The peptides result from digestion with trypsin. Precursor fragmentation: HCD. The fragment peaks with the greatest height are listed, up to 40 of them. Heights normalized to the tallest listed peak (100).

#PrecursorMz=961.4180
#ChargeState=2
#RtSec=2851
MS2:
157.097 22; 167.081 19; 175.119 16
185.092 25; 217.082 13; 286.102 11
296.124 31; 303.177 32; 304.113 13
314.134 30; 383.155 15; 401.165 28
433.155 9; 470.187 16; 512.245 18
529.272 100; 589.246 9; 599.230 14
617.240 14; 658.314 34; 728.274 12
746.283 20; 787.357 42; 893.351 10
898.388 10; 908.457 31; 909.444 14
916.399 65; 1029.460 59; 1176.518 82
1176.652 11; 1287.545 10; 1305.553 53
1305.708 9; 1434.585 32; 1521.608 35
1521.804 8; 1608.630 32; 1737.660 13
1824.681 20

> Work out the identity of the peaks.
- a2, 157.10
- b2-18, 167.08
- y1, 175.12
- b2, 185.09
- int(SE), 217.08
- int(SES-18), 286.10
- b3-18, 296.12
- y2, 303.18
- int(SES), 304.11
- b3, 314.13
- b4-18, 383.16
- b4, 401.17
- int(ESSE), 433.16
- b5-18, 470.19
- y4-17, 512.25
- y4, 529.27
- a6, 589.25
- b6-18, 599.23
- b6, 617.24
- y5, 658.31
- b7-18, 728.27
- b7, 746.28
- y6, 787.36
- b8, 893.35
- y7-18, 898.39
- y7, 916.40

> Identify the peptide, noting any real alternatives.
PSESSEEFLEEEPEQR 99%

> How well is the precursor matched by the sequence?
Computed m/z 961.4185, giving -0.5 ppm error.

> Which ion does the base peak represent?
The signal at m/z 529.272 is annotated y4: the last 4 residues (PEQR), charge 1+.

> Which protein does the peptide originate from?
Soluble lamin-associated protein of 75 kDa (FAM169A, Q9Y6X4), residues 375 to 390.

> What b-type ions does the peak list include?
b2, b3, b4, b6, b7 and b8.